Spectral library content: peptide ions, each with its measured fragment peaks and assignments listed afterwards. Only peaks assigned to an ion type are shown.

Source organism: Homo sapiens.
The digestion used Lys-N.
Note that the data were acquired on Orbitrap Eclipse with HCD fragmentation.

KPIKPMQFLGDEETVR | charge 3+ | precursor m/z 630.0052
120.081 13 immonium F
175.119 6 y(1)
183.149 9 int. PI-28
211.144 6 int. PI
226.152 5 b(2)
321.227 4 b(3)-18
339.239 12 b(3)
375.235 6 y(3)
412.247 3 b(7)(2+)
467.334 3 b(4)
477.269 5 b(8)-17(2+)
485.778 7 b(8)(2+)
542.323 3 b(9)(2+)
633.319 20 y(5)
748.344 12 y(6)
775.388 10 y(13)(2+)
805.366 100 y(7)
823.485 6 b(7)
880.457 15 y(15)(2+)
918.449 35 y(8)
970.549 7 b(8)
1065.520 22 y(9)
1176.563 3 y(10)-17
1193.586 4 y(10)
1324.619 3 y(11)
1421.673 25 y(12)
Assignment confidence: 99%